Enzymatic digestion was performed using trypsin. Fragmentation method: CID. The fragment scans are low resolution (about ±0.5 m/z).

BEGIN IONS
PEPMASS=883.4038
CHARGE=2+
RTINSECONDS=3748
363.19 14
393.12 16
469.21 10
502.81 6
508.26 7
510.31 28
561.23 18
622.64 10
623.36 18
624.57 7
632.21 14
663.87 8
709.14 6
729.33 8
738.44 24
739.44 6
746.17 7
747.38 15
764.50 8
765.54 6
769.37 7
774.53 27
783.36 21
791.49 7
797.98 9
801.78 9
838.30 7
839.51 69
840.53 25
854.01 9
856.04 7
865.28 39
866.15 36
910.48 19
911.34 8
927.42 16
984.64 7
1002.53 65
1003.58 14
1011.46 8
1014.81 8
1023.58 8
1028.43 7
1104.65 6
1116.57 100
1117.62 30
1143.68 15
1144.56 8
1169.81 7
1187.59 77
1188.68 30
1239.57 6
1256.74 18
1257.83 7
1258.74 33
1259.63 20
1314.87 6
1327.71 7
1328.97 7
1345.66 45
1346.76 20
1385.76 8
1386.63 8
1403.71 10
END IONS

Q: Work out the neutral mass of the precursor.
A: 1764.793 Da, obtained as 2 × (m/z − 1.00728).

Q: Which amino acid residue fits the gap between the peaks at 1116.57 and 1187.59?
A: Gap: 71.02 | Match: alanine (A) | Residue mass: 71.04

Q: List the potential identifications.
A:
1) AEGYSAANYTDLFTSR, probability 99%

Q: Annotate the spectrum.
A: y3+ 363.19; a4+ 393.12; b5+ 508.26; y4+ 510.31; b6-H2O+ 561.23; y5+ 623.36; b7-H2O+ 632.21; y6+ 738.44; y6+ isotope 739.44; b8-NH3+ 747.38; b8+ 764.50; y14-H2O++ 774.53; y14++ 783.36; y7+ 839.51; y7+ isotope 840.53; b9-NH3+ 910.48; b9-NH3+ isotope 911.34; b9+ 927.42; y8-H2O+ 984.64; y8+ 1002.53; y8+ isotope 1003.58; b10-NH3+ 1011.46; b10+ 1028.43; y9+ 1116.57; y9+ isotope 1117.62; y10+ 1187.59; y10+ isotope 1188.68; b12-NH3+ 1239.57; y11+ 1258.74; y11+ isotope 1259.63; y12-H2O+ 1327.71; y12+ 1345.66; y12+ isotope 1346.76; b13-H2O+ 1385.76; b13-NH3+ 1386.63; b13+ 1403.71

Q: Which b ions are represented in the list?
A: b5, b8, b9, b10 and b13.

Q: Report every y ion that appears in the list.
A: y3, y4, y5, y6, y7, y8, y9, y10, y11, y12 and y14.

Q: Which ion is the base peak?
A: The signal at m/z 1116.57 is annotated y9+: the last 9 residues (NYTDLFTSR), charge 1+.